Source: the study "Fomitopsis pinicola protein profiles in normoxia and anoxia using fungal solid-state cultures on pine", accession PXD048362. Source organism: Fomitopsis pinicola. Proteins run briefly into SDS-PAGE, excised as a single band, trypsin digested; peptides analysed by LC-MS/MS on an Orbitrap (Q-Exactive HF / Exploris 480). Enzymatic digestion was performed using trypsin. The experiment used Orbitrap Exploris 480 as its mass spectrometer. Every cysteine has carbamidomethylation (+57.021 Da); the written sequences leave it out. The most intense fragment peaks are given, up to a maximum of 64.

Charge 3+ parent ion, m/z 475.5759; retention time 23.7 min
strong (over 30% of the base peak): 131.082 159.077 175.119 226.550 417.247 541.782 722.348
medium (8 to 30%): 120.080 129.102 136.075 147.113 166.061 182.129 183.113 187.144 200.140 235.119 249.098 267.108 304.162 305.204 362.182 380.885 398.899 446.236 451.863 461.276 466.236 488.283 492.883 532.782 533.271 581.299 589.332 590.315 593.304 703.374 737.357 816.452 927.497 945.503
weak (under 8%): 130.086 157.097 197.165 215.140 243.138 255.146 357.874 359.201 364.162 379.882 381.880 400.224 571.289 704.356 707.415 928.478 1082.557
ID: SASPHELNTALER
How sure: near certain, 99%
Modifications: none
Chemical formula: C59H97N19O22
Monoisotopic mass: 1423.7056 Da
Error: +0.2 ppm
Bonds covered: 11 of 12
Neutral mass: 1423.706 Da
Peptide ends: one end was not made by the enzyme
What each peak is:
131.082 a2
159.077 b2
175.119 y1
235.119 PH internal
249.098 HE-H2O internal
267.108 HE internal
304.162 y2
364.162 PHE internal
400.224 y3-NH3
417.247 y3
488.283 y4
532.782 y9-H2O++
533.271 y9-NH3++
541.782 y9++
581.299 y10-H2O++
589.332 y5
590.315 y10++
703.374 y6
722.348 b7
816.452 y7
927.497 y8-H2O
928.478 y8-NH3
945.503 y8
1082.557 y9